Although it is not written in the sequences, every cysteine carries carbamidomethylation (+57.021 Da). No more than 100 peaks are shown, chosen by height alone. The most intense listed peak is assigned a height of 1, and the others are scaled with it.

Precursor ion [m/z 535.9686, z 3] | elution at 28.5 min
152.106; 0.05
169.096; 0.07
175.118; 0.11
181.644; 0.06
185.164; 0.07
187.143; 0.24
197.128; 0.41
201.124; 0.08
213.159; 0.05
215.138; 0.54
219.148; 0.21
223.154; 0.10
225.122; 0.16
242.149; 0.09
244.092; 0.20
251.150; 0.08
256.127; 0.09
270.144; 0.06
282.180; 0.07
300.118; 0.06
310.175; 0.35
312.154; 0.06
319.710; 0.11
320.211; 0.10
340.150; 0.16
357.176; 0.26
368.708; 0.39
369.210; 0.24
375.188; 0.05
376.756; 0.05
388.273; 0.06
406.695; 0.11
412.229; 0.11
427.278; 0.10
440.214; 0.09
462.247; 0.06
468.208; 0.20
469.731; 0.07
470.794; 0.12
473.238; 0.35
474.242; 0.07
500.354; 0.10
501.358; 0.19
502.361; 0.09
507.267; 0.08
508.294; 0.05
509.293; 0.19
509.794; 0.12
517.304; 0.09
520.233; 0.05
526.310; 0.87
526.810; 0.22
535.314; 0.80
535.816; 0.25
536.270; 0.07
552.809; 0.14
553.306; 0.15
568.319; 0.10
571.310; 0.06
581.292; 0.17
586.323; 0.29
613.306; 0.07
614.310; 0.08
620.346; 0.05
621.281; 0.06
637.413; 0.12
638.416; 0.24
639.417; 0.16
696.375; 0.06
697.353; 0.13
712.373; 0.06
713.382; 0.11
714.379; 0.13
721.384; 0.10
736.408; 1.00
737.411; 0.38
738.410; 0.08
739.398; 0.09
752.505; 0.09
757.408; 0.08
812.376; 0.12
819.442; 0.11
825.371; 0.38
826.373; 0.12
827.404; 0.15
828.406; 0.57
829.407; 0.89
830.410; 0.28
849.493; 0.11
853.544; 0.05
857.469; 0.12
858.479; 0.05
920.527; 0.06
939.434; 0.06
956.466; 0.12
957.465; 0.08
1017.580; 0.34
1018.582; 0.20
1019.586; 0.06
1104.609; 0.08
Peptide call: LTSSLSPALPAGVHQK
Certainty: 99%
Competing matches: none
Mass error: -2.9 ppm
Intensity explained: 32%
Cleavages seen: 8 of 15
Protein match: Protein DOP1 (DOP1, Q03921)
Location: 79-94
Taxon: Saccharomyces cerevisiae
Measured neutral mass: 1604.884 Da
Peak identities:
* 736.408 = y7
* 215.138 = b2
* 197.128 = b2-H2O
* 368.708 = y7^2
* 737.411 = y7 iso1
* 1017.580 = y10
* 187.143 = a2
* 369.210 = int. LSPA
* 1018.582 = y10 iso1
* 509.293 = y10^2
* 553.306 = y11^2 iso1
* 552.809 = y11^2
* 509.794 = y10^2 iso1
* 849.493 = y8
* 412.229 = y3
* 568.319 = y5
* 721.384 = b15-H2O^2
* 739.398 = b8-H2O
* 256.127 = int. SPA
* 738.410 = y7 iso2
* 757.408 = b8
* 1104.609 = y11
* 282.180 = int. PAL
* 462.247 = int. PAGVH
* 571.310 = b6-H2O
* 1019.586 = y10 iso2
* 920.527 = y9
* 375.188 = int. SSLS

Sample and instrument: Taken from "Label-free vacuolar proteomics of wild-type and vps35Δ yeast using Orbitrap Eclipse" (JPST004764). Species: Saccharomyces cerevisiae. Experimental condition: strain: BY4741; material: isolated vacuoles; genotype: vps35 deletion; time: stationary phase. enzyme=trypsin. The fragmentation method was HCD, and the measurements were made on Orbitrap Eclipse.